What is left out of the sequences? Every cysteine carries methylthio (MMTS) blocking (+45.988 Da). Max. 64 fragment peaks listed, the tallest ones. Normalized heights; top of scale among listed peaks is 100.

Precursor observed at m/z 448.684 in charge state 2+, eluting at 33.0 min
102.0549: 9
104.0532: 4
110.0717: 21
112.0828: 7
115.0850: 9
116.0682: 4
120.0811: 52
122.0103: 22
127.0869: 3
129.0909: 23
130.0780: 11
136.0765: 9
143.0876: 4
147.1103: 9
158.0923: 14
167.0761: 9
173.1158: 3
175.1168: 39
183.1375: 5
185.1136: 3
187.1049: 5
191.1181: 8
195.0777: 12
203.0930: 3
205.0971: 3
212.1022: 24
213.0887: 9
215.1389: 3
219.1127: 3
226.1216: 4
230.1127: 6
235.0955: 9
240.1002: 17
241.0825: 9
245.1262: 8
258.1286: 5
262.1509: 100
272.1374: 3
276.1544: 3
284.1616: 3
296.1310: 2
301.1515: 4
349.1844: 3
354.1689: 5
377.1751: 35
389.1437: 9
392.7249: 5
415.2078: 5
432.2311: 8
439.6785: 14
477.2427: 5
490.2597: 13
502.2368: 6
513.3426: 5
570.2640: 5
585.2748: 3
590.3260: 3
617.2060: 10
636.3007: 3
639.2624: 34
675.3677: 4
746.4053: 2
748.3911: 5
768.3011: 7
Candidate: QECLDSR [high]
PTMs: only the fixed ones; Calculated mass: 895.3528 Da; Cleavages seen: 6 of 6; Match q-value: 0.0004; Protein match: Proteasome subunit alpha type-1 (PSMA1, O42265); Residues: 89-95; Protein's organism: Gallus gallus
Labelled peaks: 175.1168: y1, 262.1509: y2, 377.1751: y3, 490.2597: y4, 639.2624: y5, 768.3011: y6, 158.0923: y1-NH3, 245.1262: y2-NH3, 240.1002: b2-H2O, 241.0825: b2-NH3, 617.2060: b5-H2O, 230.1127: a2, 439.6785: p-H2O²⁺, 102.0549: immonium E

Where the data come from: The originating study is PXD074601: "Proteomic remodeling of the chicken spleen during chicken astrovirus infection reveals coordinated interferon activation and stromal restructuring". Sample origin: Gallus gallus. The peptides result from digestion with trypsin. Data were collected on Q Exactive.